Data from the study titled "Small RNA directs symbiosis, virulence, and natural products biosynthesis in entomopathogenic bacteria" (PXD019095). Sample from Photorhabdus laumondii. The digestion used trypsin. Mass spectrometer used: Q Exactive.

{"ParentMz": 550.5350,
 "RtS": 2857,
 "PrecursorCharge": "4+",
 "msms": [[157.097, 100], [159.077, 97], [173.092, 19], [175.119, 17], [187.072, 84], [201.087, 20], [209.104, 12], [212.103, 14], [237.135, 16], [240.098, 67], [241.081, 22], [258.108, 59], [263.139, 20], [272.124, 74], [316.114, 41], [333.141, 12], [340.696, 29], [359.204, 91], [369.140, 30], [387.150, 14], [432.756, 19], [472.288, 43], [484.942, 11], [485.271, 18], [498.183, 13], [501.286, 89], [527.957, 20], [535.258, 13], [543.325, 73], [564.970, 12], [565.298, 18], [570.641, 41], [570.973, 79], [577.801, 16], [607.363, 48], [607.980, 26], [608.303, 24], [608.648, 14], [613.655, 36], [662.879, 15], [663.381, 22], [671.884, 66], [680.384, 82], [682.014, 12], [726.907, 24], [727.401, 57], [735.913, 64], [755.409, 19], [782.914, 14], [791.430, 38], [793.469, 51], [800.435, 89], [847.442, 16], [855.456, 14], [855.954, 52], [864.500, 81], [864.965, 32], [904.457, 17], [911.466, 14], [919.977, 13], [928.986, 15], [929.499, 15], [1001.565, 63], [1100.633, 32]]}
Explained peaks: 157.10 b2, 159.08 int DA-CO, 173.09 int AE-CO, 175.12 y1, 187.07 int DA, 201.09 int AE, 209.10 int HA, 237.14 int VH, 240.10 int EQ-H2O, 258.11 int EQ, 272.12 b3, 316.11 int DAE, 340.70 y6 2+, 359.20 y3, 369.14 int EQE-H2O, 387.15 int EQE, 432.76 y8 2+, 472.29 y4, 501.29 y9 2+, 543.33 y5, 607.36 y11 2+, 662.88 y12-H2O 2+, 663.38 y12-H2O 2+ isotope, 671.88 y12 2+, 680.38 y6, 726.91 y13-H2O 2+, 727.40 y13-NH3 2+, 735.91 y13 2+, 791.43 y14-H2O 2+, 793.47 y7, 800.44 y14 2+, 855.46 y15-H2O 2+, 855.95 y15-NH3 2+, 864.50 y8, 919.98 y16-H2O 2+, 928.99 y16 2+, 929.50 y16 2+ isotope, 1001.57 y9, 1100.63 y10
Call: GVDAEQEQEIVHALHALPSR 99%
PTMs: none | Theoretical neutral mass: 2198.1080 Da | Precursor error: +1.3 ppm | Matched intensity: 78% | Protein match: Glutamine--fructose-6-phosphate aminotransferase [isomerizing] (glmS, Q7NA97) | Species: Photorhabdus laumondii | Order not shown by the fragments: G1-V2, E5-Q6, P18-S19